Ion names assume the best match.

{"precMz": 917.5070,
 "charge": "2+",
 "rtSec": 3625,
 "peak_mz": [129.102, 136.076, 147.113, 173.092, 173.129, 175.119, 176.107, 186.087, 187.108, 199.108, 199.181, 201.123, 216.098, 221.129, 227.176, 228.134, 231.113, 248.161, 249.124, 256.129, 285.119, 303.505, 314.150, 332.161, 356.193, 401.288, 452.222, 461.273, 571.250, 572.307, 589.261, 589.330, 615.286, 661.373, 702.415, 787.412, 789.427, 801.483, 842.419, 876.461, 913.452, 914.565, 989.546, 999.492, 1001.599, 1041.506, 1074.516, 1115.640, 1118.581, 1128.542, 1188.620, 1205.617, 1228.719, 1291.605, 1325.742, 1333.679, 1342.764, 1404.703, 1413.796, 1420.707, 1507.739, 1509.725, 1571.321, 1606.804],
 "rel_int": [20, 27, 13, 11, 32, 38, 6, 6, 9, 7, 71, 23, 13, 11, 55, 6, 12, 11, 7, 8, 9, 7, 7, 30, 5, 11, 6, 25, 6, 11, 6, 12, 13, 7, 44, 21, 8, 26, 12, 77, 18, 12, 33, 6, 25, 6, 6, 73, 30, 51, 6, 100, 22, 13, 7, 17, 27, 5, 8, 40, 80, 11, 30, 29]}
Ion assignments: 147.11 y1, 248.16 y2, 461.27 y4, 589.33 y5, 702.42 y6, 801.48 y7, 914.57 y8, 1001.60 y9, 1115.64 y10, 1228.72 y11, 1342.76 y12, 1413.80 y13, 249.12 b2, 129.10 y1-H2O, 572.31 y5-NH3, 1325.74 y12-NH3, 231.11 b2-H2O, 332.16 b3-H2O, 589.26 b6-NH3, 221.13 a2, 356.19 LQN internal
Suggested sequence: FTTAANINSLVLQNVTK
Certainty: firm, 99%
Modified residues: none | Formula: C81H136N22O26 | Precursor error: -0.1 ppm | Explained intensity: 29% | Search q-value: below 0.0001 | Protein's organism: Schistosoma mansoni | Observed mass: 1832.999 Da
Looks chimeric with: SIEELKEEQEQLYSQANLYYNR, charge 3, m/z 916.45; its peaks: 175.12 y1, 201.12 b2, 452.22 y3, 615.29 y4, 842.42 y6, 913.45 y7, 1041.51 y8, 1128.54 y9, 1291.61 y10

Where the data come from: Sampled organism(s): Schistosoma mansoni. Sample details: material: esophageal fragment; time: adult, 45 days after mouse infection. Protein digestion was performed with trypsin.